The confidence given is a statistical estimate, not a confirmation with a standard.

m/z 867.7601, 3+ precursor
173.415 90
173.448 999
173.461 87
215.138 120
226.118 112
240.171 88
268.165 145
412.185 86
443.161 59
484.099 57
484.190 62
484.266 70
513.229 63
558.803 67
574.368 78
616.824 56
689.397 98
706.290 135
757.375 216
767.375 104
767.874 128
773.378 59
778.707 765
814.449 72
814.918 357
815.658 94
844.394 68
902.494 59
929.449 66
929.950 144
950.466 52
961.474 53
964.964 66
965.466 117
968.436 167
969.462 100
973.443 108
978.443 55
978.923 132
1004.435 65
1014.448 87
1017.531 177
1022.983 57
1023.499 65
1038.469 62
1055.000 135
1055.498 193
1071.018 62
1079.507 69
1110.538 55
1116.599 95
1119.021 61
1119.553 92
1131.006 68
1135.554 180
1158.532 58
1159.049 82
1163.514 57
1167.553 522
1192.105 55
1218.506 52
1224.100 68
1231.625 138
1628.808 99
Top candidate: GPLPQGEFM(+15.99)PSGGVDVDNVDKWIK
Probability: 0.90
Lower-ranked matches: n/a
Mods: oxidation on M9
Chemical formula: C116H177N29O37S
Calculated monoisotopic mass: 2600.2581 Da
Precursor error: +0.1 ppm
Cleavages seen: 11 of 23
Observed mass: 2600.258 Da
Explained peaks: a3 at 240.171 | b3 at 268.165 | int(PSGGVD) at 513.229 | y9^2+ at 558.803 | y4 at 574.368 | y5 at 689.397 | y14-18^2+ at 757.375 | y21^3+ at 778.707 | y15^2+ at 814.918 | y7 at 902.494 | b9 at 973.443 | y8 at 1017.531 | y19^2+ at 1055.000 | y19^2+ isotope at 1055.498 | y9 at 1116.599 | y20^2+ at 1119.021 | y21-64^2+ at 1135.554 | y21-18^2+ at 1158.532 | y21-17^2+ at 1159.049 | y21^2+ at 1167.553 | y22^2+ at 1224.100 | y10 at 1231.625 | y15 at 1628.808

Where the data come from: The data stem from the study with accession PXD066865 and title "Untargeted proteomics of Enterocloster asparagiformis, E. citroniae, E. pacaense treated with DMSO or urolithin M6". Conditions of this sample: material: cell lysate; treatment: vehicle (DMSO); time: 4 h. Protein cleavage by trypsin. Spectra were acquired on Orbitrap Fusion.